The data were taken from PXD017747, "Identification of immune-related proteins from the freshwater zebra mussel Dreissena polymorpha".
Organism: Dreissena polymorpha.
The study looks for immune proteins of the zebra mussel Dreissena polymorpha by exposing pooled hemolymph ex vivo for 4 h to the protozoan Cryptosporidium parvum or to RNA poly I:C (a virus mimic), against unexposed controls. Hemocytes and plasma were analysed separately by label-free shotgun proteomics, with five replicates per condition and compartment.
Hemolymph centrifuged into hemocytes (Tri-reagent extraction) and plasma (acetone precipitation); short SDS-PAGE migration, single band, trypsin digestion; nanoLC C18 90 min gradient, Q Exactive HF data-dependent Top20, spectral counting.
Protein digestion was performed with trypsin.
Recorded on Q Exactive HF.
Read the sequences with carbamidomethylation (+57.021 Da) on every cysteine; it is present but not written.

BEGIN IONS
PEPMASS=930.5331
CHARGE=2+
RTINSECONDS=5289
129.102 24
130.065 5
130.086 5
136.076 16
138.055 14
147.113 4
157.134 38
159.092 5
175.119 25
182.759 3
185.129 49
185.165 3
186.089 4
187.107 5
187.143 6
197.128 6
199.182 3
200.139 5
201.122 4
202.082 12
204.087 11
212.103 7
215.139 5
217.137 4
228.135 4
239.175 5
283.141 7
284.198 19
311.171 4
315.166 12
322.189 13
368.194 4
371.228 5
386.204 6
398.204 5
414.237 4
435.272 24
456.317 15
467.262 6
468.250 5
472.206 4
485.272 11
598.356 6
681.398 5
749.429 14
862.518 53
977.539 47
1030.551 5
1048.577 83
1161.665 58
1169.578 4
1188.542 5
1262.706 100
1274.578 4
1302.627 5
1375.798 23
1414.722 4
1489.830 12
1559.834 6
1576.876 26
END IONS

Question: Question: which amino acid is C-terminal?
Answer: Arginine [R].

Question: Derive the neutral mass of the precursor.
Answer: That works out to 1859.052 Da: (m/z − 1.00728) × 2.

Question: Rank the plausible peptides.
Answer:
  AIVSNLTLADLNTVLFR (prob. 99%)

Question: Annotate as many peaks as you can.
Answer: y1+ (175.119), y2+ (322.189), y3+ (435.272), y6+ (749.429), y7+ (862.518), y8+ (977.539), y9+ (1048.577), y10+ (1161.665), y11+ (1262.706), y12+ (1375.798), y13+ (1489.830), y14+ (1576.876), b2+ (185.129), b3+ (284.198), b4+ (371.228), b5+ (485.272), b6+ (598.356), y14-NH3+ (1559.834), b5-H2O+ (467.262), b5-NH3+ (468.250), b7-H2O+ (681.398), a2+ (157.134), int. VS (187.107), int. LT-CO (187.143), int. LT-H2O (197.128), int. NL-CO (200.139), int. TV (201.122), int. SN (202.082), int. LT (215.139), int. NL (228.135), int. SNL (315.166), int. IVSN (414.237)

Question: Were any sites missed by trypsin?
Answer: None present.

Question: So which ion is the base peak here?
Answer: That peak, m/z 1262.706, is y11+: the last 11 residues (TLADLNTVLFR), charge 1+.